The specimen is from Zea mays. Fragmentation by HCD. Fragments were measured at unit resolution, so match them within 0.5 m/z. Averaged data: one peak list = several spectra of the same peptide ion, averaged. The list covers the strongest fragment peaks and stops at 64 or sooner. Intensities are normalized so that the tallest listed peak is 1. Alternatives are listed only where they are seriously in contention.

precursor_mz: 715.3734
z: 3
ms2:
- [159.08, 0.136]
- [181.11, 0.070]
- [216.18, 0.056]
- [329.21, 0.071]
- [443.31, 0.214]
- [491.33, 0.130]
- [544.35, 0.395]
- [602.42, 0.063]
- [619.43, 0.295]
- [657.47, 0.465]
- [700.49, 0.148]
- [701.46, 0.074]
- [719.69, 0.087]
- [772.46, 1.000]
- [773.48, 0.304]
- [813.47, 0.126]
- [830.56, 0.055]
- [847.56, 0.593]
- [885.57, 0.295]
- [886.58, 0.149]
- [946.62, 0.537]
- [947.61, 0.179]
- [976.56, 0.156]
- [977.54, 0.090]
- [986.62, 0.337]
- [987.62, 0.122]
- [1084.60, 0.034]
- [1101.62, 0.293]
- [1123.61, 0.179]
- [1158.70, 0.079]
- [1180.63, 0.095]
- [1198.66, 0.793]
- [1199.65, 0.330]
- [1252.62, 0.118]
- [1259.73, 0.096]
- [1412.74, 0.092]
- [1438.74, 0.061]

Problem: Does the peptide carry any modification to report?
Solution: No modification to report.

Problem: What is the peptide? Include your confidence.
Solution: KLDVYIDVPDTIDITHMR - confident

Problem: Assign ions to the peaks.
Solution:
| m/z | ion |
|---|---|
| 443.31 | y3 |
| 544.35 | y4 |
| 602.42 | b5-NH3 |
| 619.43 | b5 |
| 657.47 | y5 |
| 772.46 | y6 |
| 773.48 | y6 13C |
| 830.56 | b7-NH3 |
| 847.56 | b7 |
| 885.57 | y7 |
| 886.58 | y7 13C |
| 946.62 | b8 |
| 947.61 | b8 13C |
| 976.56 | b17-H2O(2+) |
| 986.62 | y8 |
| 987.62 | y8 13C |
| 1084.60 | y9-NH3 |
| 1101.62 | y9 |
| 1158.70 | b10 |
| 1180.63 | y10-H2O |
| 1198.66 | y10 |
| 1199.65 | y10 13C |
| 1259.73 | b11 |
| 1412.74 | y12 |

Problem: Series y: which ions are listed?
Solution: y3, y4, y5, y6, y7, y8, y9, y10 and y12.

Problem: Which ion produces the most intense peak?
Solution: The identity of the m/z 772.46 peak is y6: the last 6 residues (DITHMR), charge 1+.

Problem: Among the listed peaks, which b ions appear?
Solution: b5, b7, b8, b10 and b11.